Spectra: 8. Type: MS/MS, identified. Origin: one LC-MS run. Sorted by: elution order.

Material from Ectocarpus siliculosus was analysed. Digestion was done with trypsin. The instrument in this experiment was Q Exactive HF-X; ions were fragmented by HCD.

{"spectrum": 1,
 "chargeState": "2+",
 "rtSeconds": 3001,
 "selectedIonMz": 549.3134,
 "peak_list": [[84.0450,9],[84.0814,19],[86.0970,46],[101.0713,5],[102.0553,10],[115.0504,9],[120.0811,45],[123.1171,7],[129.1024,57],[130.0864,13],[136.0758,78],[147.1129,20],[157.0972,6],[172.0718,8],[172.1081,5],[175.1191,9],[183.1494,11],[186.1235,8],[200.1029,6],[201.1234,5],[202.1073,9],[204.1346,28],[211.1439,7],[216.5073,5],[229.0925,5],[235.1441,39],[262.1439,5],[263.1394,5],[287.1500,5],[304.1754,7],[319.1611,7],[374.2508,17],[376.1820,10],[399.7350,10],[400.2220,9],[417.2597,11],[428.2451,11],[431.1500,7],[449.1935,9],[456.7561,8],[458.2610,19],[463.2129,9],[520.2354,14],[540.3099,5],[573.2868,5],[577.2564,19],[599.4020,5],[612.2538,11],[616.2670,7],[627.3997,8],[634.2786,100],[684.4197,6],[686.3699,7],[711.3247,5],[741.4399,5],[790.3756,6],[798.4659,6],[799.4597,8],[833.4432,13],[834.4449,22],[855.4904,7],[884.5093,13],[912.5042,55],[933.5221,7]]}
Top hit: QAVIIDPVDK [secure]
Modified residues: none; Elemental formula: C49H84N12O16; Cleavages seen: 7 of 9; Protein match: persulfide dioxygenase (Esi_0059_0004, D8LQ30); Protein positions: 173-182; Species: Ectocarpus siliculosus
Assigned peaks: [(129.1024, "y1-H2O"), (86.0970, "imm(L/I)"), (147.1129, "y1"), (458.2610, "y4"), (84.0814, "imm(K-NH3)"), (130.0864, "y1-NH3"), (84.0450, "imm(Q-NH3)"), (799.4597, "y7"), (686.3699, "y6"), (200.1029, "b2"), (540.3099, "p-H2O++"), (573.2868, "y5"), (262.1439, "y2"), (172.1081, "a2"), (101.0713, "a1"), (287.1500, "y5++")]
Probably mixed in: FRIPLGGGGGVGGGSGDGK, 3+, precursor 548.95. Ions: y2 204.1346, b2 304.1754, y3 319.1611, y4 376.1820, b3 417.2597, y5 463.2129, y6 520.2354, y7 577.2564, b5 627.3997, y8 634.2786, b6 684.4197, b7 741.4399, b8 798.4659, b10 912.5042

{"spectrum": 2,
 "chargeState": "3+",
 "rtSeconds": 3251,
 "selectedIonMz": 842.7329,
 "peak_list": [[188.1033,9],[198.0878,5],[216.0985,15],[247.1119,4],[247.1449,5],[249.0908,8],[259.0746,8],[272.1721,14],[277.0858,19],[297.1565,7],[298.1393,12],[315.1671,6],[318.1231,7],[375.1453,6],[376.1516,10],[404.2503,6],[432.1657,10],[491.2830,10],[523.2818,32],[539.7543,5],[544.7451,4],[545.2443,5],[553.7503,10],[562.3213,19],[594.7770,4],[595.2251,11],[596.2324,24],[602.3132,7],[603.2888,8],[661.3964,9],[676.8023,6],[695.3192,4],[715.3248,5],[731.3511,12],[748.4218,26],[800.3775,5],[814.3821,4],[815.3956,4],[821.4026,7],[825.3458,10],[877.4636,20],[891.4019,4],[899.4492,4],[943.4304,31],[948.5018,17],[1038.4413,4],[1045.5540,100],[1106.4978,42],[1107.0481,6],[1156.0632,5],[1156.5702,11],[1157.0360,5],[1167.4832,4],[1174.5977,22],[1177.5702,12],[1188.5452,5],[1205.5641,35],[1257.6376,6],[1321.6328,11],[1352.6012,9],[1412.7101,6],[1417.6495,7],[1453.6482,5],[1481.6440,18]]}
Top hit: NTVMREPDYVM[Oxidation]EPAESVASSAVK [secure]
Modified residues: oxidation on M11; Elemental formula: C106H172N28O39S2; Cleavages seen: 15 of 22; Protein match: Pyruvate kinase (Esi_0349_0012, D7FYR2); Protein positions: 373-395; Species: Ectocarpus siliculosus
Assigned peaks: [(1045.5540, "y11"), (1106.4978, "b9"), (1205.5641, "b10"), (523.2818, "y11++"), (943.4304, "b8"), (748.4218, "y8"), (1174.5977, "y12"), (877.4636, "y9"), (562.3213, "y6"), (277.0858, "internal-M[Oxidation]E"), (1481.6440, "b12"), (948.5018, "y10"), (216.0985, "b2"), (731.3511, "b6"), (298.1393, "b3-NH3"), (1177.5702, "a10"), (1156.5702, "y21++ isotope"), (1321.6328, "y13"), (376.1516, "internal-PDY"), (553.7503, "b9++"), (491.2830, "y5"), (188.1033, "a2"), (1352.6012, "b11"), (249.0908, "internal-M[Oxidation]E-CO"), (259.0746, "internal-M[Oxidation]E-H2O"), (603.2888, "b10++"), (602.3132, "b5"), (821.4026, "p-CH4SO+++"), (1417.6495, "b12-CH4SO"), (297.1565, "b3-H2O"), (315.1671, "b3"), (1257.6376, "y13-CH4SO"), (404.2503, "y4"), (676.8023, "b11++"), (1156.0632, "y21++"), (545.2443, "b9-NH3++"), (1453.6482, "a12"), (1188.5452, "b10-NH3"), (198.0878, "b2-H2O"), (594.7770, "b10-NH3++"), (544.7451, "b9-H2O++"), (247.1119, "internal-VM[Oxidation]")]

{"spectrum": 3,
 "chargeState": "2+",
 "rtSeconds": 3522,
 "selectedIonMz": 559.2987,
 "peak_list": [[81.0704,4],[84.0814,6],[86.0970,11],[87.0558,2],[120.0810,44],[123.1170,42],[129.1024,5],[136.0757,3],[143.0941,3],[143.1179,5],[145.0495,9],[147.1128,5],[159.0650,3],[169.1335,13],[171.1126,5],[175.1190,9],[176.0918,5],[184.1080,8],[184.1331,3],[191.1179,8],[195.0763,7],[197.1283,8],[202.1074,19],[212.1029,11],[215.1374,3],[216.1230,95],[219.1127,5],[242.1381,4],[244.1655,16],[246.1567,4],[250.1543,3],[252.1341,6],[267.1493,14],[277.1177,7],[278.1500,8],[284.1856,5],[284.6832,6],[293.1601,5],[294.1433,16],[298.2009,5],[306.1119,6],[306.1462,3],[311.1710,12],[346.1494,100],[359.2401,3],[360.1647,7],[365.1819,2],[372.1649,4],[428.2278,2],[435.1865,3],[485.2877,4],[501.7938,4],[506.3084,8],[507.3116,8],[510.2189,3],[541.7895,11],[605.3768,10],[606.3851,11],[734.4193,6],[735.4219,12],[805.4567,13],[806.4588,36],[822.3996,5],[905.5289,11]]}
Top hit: AFELLNADPK [probable]
Modified residues: none; Elemental formula: C51H80N12O16; Cleavages seen: 3 of 9; Protein match: Succinate--CoA ligase [ADP-forming] subunit beta, mitochondrial (Esi_0040_0041, D7G0B9); Protein positions: 359-368; Species: Ectocarpus siliculosus
Assigned peaks: [(120.0810, "imm(F)"), (244.1655, "y2"), (86.0970, "imm(L/I)"), (191.1179, "a2"), (84.0814, "imm(K-NH3)"), (129.1024, "y1-H2O"), (147.1128, "y1"), (219.1127, "b2"), (87.0558, "imm(N)")]
Probably mixed in: NPVAEVFIAR, 2+, precursor 558.31. Ions: y1 175.1190, b2 212.1029, y2 246.1567, b3 311.1710, y3 359.2401, y4 506.3084, y5 605.3768, y6 734.4193, y7 805.4567

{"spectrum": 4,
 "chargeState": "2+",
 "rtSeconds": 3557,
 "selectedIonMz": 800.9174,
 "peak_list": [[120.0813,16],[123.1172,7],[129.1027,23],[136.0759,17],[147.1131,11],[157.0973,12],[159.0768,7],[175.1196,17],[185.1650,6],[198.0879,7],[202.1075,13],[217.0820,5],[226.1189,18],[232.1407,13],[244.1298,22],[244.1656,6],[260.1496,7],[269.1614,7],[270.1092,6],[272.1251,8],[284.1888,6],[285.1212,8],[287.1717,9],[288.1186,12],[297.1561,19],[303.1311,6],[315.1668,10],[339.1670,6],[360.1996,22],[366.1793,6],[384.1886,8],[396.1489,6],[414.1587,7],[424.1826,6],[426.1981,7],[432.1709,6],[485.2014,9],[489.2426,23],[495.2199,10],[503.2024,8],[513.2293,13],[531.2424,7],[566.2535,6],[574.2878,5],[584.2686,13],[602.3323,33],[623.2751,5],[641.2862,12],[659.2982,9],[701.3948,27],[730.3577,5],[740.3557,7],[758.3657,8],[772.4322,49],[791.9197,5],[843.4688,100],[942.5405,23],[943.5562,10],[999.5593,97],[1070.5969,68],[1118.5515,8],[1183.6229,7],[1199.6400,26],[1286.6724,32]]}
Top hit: VGSASEAGVAAVLEQGR [secure]
Modified residues: none; Elemental formula: C66H113N21O25; Cleavages seen: 15 of 16; Protein match: Uncharacterized protein (Esi_0015_0028, D8LFG8); Protein positions: 383-399; Species: Ectocarpus siliculosus
Assigned peaks: [(843.4688, "y8"), (999.5593, "y10"), (1070.5969, "y11"), (772.4322, "y7"), (602.3323, "y5"), (1286.6724, "y13"), (701.3948, "y6"), (1199.6400, "y12"), (942.5405, "y9"), (129.1027, "a2"), (489.2426, "y4"), (244.1298, "b3"), (360.1996, "y3"), (297.1561, "b4-H2O"), (226.1189, "b3-H2O"), (175.1196, "y1"), (513.2293, "b6-H2O"), (584.2686, "b7-H2O"), (232.1407, "y2"), (157.0973, "b2"), (641.2862, "b8-H2O"), (288.1186, "internal-ASE"), (315.1668, "b4"), (659.2982, "b8"), (287.1717, "a4"), (758.3657, "b9"), (384.1886, "b5-H2O"), (740.3557, "b9-H2O"), (531.2424, "b6"), (159.0768, "internal-SA"), (303.1311, "internal-GSAS"), (270.1092, "internal-ASE-H2O"), (791.9197, "p-H2O++"), (217.0820, "internal-SE")]

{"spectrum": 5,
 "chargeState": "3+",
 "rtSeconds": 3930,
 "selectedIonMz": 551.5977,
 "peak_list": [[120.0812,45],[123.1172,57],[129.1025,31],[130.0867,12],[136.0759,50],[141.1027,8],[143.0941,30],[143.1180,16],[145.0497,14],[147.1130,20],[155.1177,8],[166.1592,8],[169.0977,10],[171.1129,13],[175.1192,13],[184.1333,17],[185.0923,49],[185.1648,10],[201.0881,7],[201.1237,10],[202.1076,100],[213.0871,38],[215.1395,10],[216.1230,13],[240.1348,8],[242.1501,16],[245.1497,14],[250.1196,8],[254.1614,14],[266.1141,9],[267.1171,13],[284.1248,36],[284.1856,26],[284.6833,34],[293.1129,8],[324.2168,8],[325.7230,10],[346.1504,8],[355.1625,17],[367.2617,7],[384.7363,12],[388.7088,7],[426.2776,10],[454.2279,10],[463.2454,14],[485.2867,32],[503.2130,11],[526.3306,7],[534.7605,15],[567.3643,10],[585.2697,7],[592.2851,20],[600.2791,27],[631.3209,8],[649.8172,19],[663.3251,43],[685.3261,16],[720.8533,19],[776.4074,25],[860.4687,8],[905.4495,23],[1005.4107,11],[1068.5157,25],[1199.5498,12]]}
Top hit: DPAAVMYELAEC[Carbamidomethyl]RK [secure]
Modified residues: carbamidomethylation on C12; Elemental formula: C70H113N19O23S2; Cleavages seen: 11 of 13; Protein match: Ribulose bisphosphate carboxylase small subunit (rbcS, P24395); Protein positions: 60-73; Species: Ectocarpus siliculosus
Assigned peaks: [(136.0759, "imm(Y)"), (185.0923, "a2"), (663.3251, "y5"), (213.0871, "b2"), (284.1248, "b3"), (129.1025, "y1-H2O"), (600.2791, "y9++"), (776.4074, "y6"), (1068.5157, "y8"), (905.4495, "y7"), (147.1130, "y1"), (592.2851, "y4"), (649.8172, "y10++"), (720.8533, "y12++"), (355.1625, "b4"), (143.1180, "internal-AV-CO"), (685.3261, "y11++"), (242.1501, "internal-AAV"), (534.7605, "y8++"), (463.2454, "y3"), (171.1129, "internal-AV"), (1199.5498, "y9"), (130.0867, "y1-NH3"), (169.0977, "internal-PA"), (454.2279, "b5"), (266.1141, "b3-H2O"), (141.1027, "internal-PA-CO"), (293.1129, "internal-YE"), (240.1348, "internal-PAA"), (388.7088, "y6++"), (585.2697, "b6"), (201.0881, "internal-AE")]

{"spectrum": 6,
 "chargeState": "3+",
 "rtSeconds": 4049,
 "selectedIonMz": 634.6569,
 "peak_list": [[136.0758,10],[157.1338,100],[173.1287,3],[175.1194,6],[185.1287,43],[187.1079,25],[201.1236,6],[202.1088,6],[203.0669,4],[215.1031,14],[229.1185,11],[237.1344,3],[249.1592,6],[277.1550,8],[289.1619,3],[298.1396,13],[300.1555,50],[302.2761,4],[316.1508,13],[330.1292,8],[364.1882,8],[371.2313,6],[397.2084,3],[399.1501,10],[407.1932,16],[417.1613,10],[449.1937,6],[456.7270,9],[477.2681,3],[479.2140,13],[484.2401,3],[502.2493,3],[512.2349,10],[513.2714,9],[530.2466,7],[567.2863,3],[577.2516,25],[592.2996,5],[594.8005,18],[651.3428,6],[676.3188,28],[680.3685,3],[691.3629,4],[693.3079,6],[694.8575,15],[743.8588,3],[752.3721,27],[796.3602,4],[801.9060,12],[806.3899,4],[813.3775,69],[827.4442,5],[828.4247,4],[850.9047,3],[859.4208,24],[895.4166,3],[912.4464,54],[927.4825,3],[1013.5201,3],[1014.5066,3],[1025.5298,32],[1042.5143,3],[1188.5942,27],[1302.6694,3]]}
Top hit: ALDVDSLYIVHVQC[Carbamidomethyl]NR [secure]
Modified residues: carbamidomethylation on C14; Elemental formula: C82H132N24O26S; Cleavages seen: 14 of 15; Protein match: 60S ribosomal protein L17 (Esi_0263_0041, D7FU31); Protein positions: 130-145; Species: Ectocarpus siliculosus
Assigned peaks: [(157.1338, "a2"), (813.3775, "y6"), (912.4464, "y7"), (300.1555, "b3"), (185.1287, "b2"), (1025.5298, "y8"), (676.3188, "y5"), (1188.5942, "y9"), (752.3721, "y12++"), (187.1079, "internal-DV-CO"), (577.2516, "y4"), (859.4208, "y14++"), (594.8005, "y9++"), (407.1932, "y6++"), (694.8575, "y11++"), (215.1031, "internal-DV"), (298.1396, "internal-DSL-H2O"), (479.2140, "internal-DSLY"), (316.1508, "internal-DSL"), (801.9060, "y13++"), (229.1185, "internal-LD"), (417.1613, "internal-DVDS"), (136.0758, "imm(Y)"), (456.7270, "y7++"), (513.2714, "y8++"), (277.1550, "internal-LY"), (330.1292, "internal-DVD"), (364.1882, "internal-SLY"), (449.1937, "y3"), (201.1236, "internal-SL"), (175.1194, "y1"), (249.1592, "internal-LY-CO"), (651.3428, "y10++"), (203.0669, "internal-DS"), (743.8588, "y12-NH3++"), (850.9047, "y14-NH3++"), (477.2681, "internal-SLYI"), (895.4166, "y7-NH3"), (237.1344, "internal-VH"), (173.1287, "internal-SL-CO"), (289.1619, "y2")]

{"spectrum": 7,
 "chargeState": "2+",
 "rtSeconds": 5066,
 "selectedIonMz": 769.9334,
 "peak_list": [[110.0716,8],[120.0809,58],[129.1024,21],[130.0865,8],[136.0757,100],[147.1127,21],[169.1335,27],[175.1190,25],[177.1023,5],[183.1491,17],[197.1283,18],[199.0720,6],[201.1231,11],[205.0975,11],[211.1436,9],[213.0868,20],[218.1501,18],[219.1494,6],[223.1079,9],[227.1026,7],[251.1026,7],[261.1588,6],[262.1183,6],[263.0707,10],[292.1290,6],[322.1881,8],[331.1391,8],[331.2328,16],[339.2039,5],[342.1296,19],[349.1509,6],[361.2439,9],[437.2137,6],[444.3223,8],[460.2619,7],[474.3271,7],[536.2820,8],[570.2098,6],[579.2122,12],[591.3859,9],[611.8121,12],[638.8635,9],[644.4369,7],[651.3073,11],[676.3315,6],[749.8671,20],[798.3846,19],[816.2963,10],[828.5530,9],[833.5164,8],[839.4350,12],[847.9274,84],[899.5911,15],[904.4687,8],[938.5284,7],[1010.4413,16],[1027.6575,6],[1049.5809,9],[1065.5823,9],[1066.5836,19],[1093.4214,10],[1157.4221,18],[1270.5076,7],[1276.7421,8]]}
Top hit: FGGSYQAALAVLTLK [secure]
Modified residues: none; Elemental formula: C72H115N17O20; Cleavages seen: 10 of 14; Protein match: Uncharacterized protein (Esi_0074_0098, D8LSM7); Protein positions: 320-334; Species: Ectocarpus siliculosus
Assigned peaks: [(136.0757, "imm(Y)"), (120.0809, "imm(F)"), (129.1024, "y1-H2O"), (147.1127, "y1"), (899.5911, "y9"), (205.0975, "b2"), (828.5530, "y8"), (361.2439, "y3"), (130.0865, "y1-NH3"), (331.1391, "b4-H2O"), (644.4369, "y6"), (474.3271, "y4"), (262.1183, "b3"), (1027.6575, "y10"), (349.1509, "b4"), (177.1023, "a2")]
Probably mixed in: YRDM[Oxidation]M[Oxidation]SPEDIIPVFEGVFVASSDERR, 4+, precursor 770.11. Ions: y1 175.1190, y3 460.2619, b6 816.2963, b9 1157.4221, b10 1270.5076

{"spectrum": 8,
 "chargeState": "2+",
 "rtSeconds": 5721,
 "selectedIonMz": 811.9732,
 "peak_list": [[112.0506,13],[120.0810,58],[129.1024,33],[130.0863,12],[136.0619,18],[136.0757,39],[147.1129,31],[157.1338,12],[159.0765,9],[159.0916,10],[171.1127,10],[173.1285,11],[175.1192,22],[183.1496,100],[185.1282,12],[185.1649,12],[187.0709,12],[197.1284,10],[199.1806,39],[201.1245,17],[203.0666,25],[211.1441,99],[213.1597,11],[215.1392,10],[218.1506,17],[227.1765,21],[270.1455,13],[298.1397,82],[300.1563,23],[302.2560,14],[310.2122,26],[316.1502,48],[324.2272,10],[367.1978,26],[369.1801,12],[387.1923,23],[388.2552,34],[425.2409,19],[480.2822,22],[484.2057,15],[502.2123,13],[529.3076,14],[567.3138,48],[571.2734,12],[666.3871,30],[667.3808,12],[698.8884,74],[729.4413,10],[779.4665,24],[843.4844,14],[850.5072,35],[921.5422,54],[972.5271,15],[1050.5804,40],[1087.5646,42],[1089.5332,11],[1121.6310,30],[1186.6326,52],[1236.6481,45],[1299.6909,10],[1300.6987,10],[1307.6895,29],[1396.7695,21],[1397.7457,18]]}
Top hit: LLPLVDENDLIGLAK [secure]
Modified residues: none; Elemental formula: C74H127N17O23; Cleavages seen: 10 of 14; Protein match: Uncharacterized protein (Esi_0042_0127, D7G0T4); Protein positions: 86-100; Species: Ectocarpus siliculosus
Assigned peaks: [(698.8884, "y13++"), (1186.6326, "y11"), (1087.5646, "y10"), (199.1806, "a2"), (388.2552, "y4"), (129.1024, "y1-H2O"), (147.1129, "y1"), (310.2122, "internal-PLV"), (227.1765, "b2"), (1396.7695, "y13"), (425.2409, "internal-PLVD"), (201.1245, "y2-NH3"), (218.1506, "y2"), (972.5271, "y9"), (843.4844, "y8"), (130.0863, "y1-NH3"), (324.2272, "b3"), (729.4413, "y7")]